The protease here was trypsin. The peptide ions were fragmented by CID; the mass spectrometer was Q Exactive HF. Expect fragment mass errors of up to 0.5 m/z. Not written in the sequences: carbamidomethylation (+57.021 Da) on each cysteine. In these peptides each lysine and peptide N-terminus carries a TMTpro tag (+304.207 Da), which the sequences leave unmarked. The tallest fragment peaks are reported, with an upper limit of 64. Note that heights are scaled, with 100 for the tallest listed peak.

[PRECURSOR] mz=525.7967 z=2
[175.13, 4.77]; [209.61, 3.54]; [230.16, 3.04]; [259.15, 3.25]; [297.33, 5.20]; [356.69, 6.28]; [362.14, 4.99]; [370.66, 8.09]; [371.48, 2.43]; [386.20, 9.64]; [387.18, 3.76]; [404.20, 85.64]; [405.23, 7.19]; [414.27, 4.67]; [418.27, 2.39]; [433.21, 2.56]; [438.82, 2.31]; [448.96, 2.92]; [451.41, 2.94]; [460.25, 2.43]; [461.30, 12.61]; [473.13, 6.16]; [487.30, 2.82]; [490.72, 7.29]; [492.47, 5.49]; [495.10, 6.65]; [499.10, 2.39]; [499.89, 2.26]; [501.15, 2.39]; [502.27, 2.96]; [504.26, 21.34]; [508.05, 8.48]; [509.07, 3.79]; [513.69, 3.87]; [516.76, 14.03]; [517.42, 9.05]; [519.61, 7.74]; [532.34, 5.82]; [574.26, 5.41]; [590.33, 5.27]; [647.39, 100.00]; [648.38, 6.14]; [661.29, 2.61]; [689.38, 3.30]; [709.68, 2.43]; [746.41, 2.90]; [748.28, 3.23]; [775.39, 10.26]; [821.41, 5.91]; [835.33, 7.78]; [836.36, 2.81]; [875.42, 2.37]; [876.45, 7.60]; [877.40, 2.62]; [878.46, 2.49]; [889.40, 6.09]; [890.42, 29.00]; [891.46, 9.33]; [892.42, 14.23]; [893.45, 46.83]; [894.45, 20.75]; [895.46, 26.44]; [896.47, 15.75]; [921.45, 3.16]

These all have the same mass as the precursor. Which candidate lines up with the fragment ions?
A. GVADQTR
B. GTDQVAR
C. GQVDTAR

A
The number of matched b and y ions is 11 for A, 5 for B and 5 for C.

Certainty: 0.99
Annotated peaks: 175.13: y1, 259.15: y2-NH3, 362.14: b1, 386.20: y3-H2O, 404.20: y3, 405.23: y3 M+1, 433.21: a2, 461.30: b2, 501.15: y4-H2O, 502.27: y4-NH3, 504.26: a3, 516.76: precursor-H2O++, 532.34: b3, 590.33: y5, 647.39: b4, 648.38: b4 M+1, 689.38: y6, 775.39: b5, 876.45: b6, 877.40: b6 M+1